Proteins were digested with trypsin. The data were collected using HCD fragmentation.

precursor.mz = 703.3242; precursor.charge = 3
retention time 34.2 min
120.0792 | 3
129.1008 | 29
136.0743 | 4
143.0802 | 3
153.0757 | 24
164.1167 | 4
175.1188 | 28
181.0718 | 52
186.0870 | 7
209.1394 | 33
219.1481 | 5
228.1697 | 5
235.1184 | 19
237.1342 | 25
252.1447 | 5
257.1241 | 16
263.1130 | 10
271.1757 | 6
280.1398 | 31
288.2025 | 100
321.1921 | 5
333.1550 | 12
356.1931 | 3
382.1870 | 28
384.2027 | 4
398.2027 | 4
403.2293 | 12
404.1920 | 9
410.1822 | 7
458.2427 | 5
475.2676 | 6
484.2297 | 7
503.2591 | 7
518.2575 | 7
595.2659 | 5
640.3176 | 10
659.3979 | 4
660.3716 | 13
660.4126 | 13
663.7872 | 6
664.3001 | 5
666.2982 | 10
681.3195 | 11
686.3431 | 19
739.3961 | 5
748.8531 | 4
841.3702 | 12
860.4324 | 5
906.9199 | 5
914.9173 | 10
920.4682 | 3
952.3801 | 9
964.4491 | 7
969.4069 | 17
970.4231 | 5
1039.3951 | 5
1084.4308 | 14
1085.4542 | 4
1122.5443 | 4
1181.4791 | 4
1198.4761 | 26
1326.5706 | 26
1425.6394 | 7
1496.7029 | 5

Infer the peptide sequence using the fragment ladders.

Precursor neutral mass is 2106.951 Da (m/z 703.3242, charge state 3+).

y ions, from the C-terminus, starting at water plus a proton (19.018):
y1 175.1188: +156.1010 = R
y2 288.2025: +113.0837 = L/I
y3 403.2293: +115.0268 = D
y4 518.2575: +115.0282 = D
y5 681.3195: +163.0620 = Y
y7 969.4069: +288.0874 = a gap that may be C(+57.02) + Q (this step gives no order)
y8 1084.4308: +115.0239 = D
y9 1198.4761: +114.0453 = N
y10 1326.5706: +128.0945 = K
y11 1425.6394: +99.0688 = V
End of the y ladder to MH+: 682.32 = an unresolved gap

b series, read from the N-terminus, beginning at a proton (1.007):
b1 181.0718: +180.0645 = H with the terminal +43.01
b2 280.1398: +99.0680 = V
b4 484.2297: +204.0899 = a gap that may be F + G (this step gives no order)

The complement of y 1425.6394 lies 199.10 from b 484.2297: a gap that may be A + Q (this step gives no order)

These singly charged ions give only part of the sequence: (carb)-HV[204.0899][199.10]VKND[288.0874]YDDLR. L is written for L/I.

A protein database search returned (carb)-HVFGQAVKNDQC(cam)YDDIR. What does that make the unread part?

204.0899 Da is FG, whose residues add up to 204.090.
199.10 Da is QA, whose residues add up to 199.096.
288.0874 Da is QC(cam), whose residues add up to 288.089.
Whole peptide: calculated 2106.954 Da, measured 2106.951.

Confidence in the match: 0.99
Peak identities: 175.1188 (y1 +R), 288.2025 (y2 +I), 403.2293 (y3 +D), 518.2575 (y4 +D), 681.3195 (y5 +Y), 969.4069 (y7 +QC(cam)), 1084.4308 (y8 +D), 1198.4761 (y9 +N), 1326.5706 (y10 +K), 663.7872 (y10++), 1425.6394 (y11 +V), 914.9173 (y15++), 964.4491 (y16++ +V), 181.0718 (b1 +(carb)-H), 280.1398 (b2 +V), 484.2297 (b4 +FG), 271.1757 (y2-NH3), 952.3801 (y7-NH3), 595.2659 (b5-NH3), 666.2982 (b6-NH3), 153.0757 (a1), 252.1447 (a2), 186.0870 (internal GQ), 228.1697 (internal VK), 257.1241 (internal GQA), 333.1550 (internal FGQ), 356.1931 (internal GQAV), 404.1920 (internal FGQA), 120.0792 (immonium F), 136.0743 (immonium Y)